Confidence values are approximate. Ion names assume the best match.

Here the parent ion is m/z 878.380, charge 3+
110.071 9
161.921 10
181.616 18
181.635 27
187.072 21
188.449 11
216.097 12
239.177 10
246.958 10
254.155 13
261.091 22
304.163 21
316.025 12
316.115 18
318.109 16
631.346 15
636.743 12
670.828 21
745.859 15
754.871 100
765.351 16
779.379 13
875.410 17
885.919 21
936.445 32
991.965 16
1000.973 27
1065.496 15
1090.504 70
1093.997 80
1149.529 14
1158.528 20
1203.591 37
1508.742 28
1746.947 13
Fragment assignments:
* 110.07 = immonium H
* 187.07 = b(2)
* 216.10 = int(GSA)
* 261.09 = int(ME)
* 304.16 = y(2)
* 316.12 = int(EGE)
* 318.11 = b(3)
* 631.35 = y(5)
* 670.83 = y(12)(2+)
* 745.86 = y(14)-H2O(2+)
* 754.87 = y(14)(2+)
* 875.41 = y(7)
* 885.92 = y(16)(2+)
* 936.45 = y(17)(2+)
* 991.97 = y(18)-H2O(2+)
* 1000.97 = y(18)(2+)
* 1065.50 = y(19)(2+)
* 1090.50 = y(10)
* 1094.00 = y(20)(2+)
* 1149.53 = y(21)-H2O(2+)
* 1158.53 = y(21)(2+)
* 1203.59 = y(11)
* 1508.74 = y(14)
Suggested sequence: ADMEGEETFDPAHLGSADEVVEER - almost certain
PTMs: none | Molecular formula: C109H165N29O45S | Bond coverage: 14 of 23 | Residues the ladder does not order: A1-D2, F9-D10, P11-A12, G15-A17, D18-E19, V20-E22, E23-R24

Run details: Source organism: Arabidopsis thaliana. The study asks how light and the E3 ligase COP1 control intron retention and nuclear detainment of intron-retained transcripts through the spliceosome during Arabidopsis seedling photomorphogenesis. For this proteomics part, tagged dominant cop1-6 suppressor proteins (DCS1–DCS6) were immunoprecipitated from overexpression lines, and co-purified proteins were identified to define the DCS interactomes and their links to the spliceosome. The digesting enzyme was trypsin. Acquisition: HCD on Orbitrap Fusion.